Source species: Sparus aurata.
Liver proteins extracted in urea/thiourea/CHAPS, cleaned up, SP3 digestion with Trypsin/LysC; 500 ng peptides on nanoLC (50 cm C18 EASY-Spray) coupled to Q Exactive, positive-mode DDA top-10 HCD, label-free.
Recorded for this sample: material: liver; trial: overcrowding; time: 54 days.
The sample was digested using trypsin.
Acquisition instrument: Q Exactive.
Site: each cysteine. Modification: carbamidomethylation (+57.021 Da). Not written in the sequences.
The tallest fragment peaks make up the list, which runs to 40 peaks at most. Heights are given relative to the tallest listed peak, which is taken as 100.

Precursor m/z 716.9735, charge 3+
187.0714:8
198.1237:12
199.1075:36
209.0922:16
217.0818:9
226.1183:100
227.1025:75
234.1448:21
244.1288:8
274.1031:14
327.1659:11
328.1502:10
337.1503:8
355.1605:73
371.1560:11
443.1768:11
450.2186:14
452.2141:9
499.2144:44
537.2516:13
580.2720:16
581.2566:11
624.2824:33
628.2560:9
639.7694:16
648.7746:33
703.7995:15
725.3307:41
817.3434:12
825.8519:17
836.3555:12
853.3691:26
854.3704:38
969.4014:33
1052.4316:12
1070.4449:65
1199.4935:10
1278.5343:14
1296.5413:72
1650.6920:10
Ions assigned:
| m/z | ion |
|---|---|
| 226.1183 | int. PQ |
| 227.1025 | int. EP |
| 355.1605 | int. EPQ |
| 1296.5413 | y12 |
| 1070.4449 | y10 |
| 499.2144 | b5 |
| 725.3307 | y7 |
| 854.3704 | y8 |
| 199.1075 | int. EP-CO |
| 624.2824 | y6 |
| 969.4014 | y9 |
| 648.7746 | y12^2 |
| 853.3691 | b8 |
| 234.1448 | y2 |
| 825.8519 | y15^2 |
| 580.2720 | int. PQPEQ |
| 209.0922 | int. EP-H2O |
| 639.7694 | y12-H2O^2 |
| 703.7995 | y13-H2O^2 |
| 274.1031 | b3 |
| 450.2186 | y4 |
| 537.2516 | y5 |
| 1052.4316 | y10-H2O |
| 817.3434 | y15-NH3^2 |
| 198.1237 | int. PQ-CO |
| 371.1560 | b4 |
| 581.2566 | int. PEQPE |
| 443.1768 | int. PETD |
| 1199.4935 | y11 |
| 328.1502 | int. PET |
| 1650.6920 | y15 |
| 452.2141 | int. EPQP |
| 217.0818 | int. TD |
| 337.1503 | int. EPQ-H2O |
| 187.0714 | int. GE |
Plausible peptides:
- SGEPQPEQPETDETSSSESK (confidence 99%)
Share of listed intensity explained: 95%; Bonds covered: 13 of 19; From protein: CAAX prenyl protease (ZMPSTE24, A0A671TXU1)